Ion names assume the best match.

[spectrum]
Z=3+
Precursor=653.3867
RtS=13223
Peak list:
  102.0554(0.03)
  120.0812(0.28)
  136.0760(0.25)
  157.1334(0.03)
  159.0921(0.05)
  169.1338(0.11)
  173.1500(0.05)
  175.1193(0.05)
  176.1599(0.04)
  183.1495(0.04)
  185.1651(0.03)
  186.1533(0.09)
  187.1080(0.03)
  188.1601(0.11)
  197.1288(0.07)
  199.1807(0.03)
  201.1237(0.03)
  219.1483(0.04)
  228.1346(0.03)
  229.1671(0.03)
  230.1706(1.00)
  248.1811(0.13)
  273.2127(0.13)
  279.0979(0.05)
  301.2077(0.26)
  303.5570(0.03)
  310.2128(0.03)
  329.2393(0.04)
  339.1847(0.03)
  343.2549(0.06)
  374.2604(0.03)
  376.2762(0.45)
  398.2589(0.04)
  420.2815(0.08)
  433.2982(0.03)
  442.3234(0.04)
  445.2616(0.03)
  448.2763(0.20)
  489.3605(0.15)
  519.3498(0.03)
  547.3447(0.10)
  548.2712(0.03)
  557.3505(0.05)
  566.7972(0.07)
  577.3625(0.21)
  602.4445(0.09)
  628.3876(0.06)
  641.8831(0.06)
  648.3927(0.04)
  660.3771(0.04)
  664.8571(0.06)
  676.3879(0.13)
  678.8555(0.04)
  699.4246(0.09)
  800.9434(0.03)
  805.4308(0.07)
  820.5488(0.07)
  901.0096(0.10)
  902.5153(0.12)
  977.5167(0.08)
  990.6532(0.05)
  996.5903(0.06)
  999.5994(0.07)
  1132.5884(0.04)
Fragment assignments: none
Best match: unassigned
Measured neutral mass: 1957.138 Da

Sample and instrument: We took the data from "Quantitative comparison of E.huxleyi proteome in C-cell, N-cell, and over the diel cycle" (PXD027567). In terms of species, the sample is from Emiliania huxleyi. Cleaved with trypsin. Fragmentation was carried out by HCD, with Q Exactive HF as the instrument.